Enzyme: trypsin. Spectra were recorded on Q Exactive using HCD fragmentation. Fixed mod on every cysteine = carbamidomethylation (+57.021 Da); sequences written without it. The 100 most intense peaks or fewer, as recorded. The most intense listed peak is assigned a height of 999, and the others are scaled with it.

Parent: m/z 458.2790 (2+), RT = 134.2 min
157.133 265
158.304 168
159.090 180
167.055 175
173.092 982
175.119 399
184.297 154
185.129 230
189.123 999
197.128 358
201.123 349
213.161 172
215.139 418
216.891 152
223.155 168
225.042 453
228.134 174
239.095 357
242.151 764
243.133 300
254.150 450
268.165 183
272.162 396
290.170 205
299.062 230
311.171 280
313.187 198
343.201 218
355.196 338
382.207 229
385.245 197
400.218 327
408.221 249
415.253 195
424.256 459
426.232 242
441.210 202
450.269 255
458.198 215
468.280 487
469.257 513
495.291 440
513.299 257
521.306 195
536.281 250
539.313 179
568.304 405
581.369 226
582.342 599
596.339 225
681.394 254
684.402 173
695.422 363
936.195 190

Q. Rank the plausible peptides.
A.
1. GAIASLITAV, 99%

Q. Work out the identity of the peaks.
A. 189.123 [y2+] | 242.151 [b3+] | 272.162 [y3-H2O+] | 290.170 [y3+] | 313.187 [b4+] | 382.207 [b5-H2O+] | 385.245 [y4-H2O+] | 400.218 [b5+] | 415.253 [int. SLIT] | 495.291 [b6-H2O+] | 513.299 [b6+]

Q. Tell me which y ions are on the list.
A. y2 and y3.

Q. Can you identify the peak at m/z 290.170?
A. The identity of the m/z 290.170 peak is y3+: the last 3 residues (TAV), charge 1+.